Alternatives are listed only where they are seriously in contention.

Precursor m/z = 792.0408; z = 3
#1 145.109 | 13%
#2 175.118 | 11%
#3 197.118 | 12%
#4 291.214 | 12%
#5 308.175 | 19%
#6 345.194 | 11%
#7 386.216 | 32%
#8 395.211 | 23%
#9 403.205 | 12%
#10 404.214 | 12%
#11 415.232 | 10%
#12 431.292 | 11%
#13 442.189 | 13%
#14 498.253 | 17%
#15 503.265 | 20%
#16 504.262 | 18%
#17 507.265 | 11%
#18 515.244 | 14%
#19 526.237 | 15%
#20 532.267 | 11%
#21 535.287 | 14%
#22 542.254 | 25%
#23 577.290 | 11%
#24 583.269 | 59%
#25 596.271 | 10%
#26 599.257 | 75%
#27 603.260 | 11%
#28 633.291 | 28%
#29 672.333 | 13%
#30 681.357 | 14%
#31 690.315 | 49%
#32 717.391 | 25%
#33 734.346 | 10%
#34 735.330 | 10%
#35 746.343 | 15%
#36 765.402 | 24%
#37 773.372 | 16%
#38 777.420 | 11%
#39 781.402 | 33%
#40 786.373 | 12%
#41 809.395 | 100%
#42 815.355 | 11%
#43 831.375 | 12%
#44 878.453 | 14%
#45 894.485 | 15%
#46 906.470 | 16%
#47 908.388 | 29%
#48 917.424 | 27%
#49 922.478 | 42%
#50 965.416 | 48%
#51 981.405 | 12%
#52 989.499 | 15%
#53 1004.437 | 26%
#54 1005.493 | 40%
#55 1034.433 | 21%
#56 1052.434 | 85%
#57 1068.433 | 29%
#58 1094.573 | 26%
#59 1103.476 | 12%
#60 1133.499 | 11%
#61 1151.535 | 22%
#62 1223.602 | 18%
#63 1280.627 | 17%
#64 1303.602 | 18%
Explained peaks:
175.118  y1 +R
403.205  y3 +NN
633.291  y5 +TE
690.315  y6 +G
908.388  y8 +SM
965.416  y9 +G
1052.434  y10 +S
308.175  b1 +(itraq4)-Y
395.211  b2 +S
599.257  b4 +M(ox)G
809.395  b6 +PL
922.478  b7 +L
1094.573  b9 +TA
1223.602  b10 +E
1034.433  y10-H2O
1133.499  y11-H2O
781.402  a6
894.485  a7
786.373  precursor-NH3+++
145.109  whole tag
ID: (itraq4)-YSM(ox)GPLLTAEVSGSMGTENNR - 99%
Modified residues: an iTRAQ 4-plex tag on the N-terminus and oxidation on M3 | Matched intensity: 47% | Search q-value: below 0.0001 | Protein match: Major outer membrane protein 40 (omp40, Q9Z4J5) | Organism: Acidithiobacillus ferrooxidans

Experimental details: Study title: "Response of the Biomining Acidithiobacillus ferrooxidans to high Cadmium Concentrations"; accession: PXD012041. The origin of the sample is Acidithiobacillus ferrooxidans ATCC 53993. Enzyme: trypsin. The mass spectrometer used for acquisition was TripleTOF 5600.